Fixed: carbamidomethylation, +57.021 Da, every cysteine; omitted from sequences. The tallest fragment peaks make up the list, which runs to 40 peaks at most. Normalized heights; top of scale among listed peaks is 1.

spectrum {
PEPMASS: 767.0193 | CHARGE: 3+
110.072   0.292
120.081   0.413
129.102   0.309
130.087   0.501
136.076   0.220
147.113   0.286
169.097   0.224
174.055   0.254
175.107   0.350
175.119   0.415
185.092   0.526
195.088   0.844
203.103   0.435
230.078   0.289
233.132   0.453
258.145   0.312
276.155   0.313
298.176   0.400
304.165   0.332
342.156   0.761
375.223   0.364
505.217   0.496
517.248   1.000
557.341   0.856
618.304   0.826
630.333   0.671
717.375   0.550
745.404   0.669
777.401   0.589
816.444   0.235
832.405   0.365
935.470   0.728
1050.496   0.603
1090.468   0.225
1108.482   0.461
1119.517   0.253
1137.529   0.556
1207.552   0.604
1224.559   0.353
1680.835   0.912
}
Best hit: M(ox)LCM(ox)VDKDELDTAGMPLTAR (low)
Precursor neutral mass: 2298.036 Da
Identified fragments: 175.12 is y1+, 557.34 is y5+, 745.40 is y7+, 816.44 is y8+, 233.13 is a2+

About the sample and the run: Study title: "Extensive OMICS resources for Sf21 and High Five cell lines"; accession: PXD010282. Species in the dataset: Spodoptera frugiperda and Trichoplusia ni. Sample details: strain: Sf21; material: cells; extract: tryptic peptides, high pH reversed-phase prefractionated; method: MaxQuant Andromeda peak list, HCD FTMS. For digestion, trypsin was used. Fragments with a clear isotope pattern were recalculated as singly charged ions.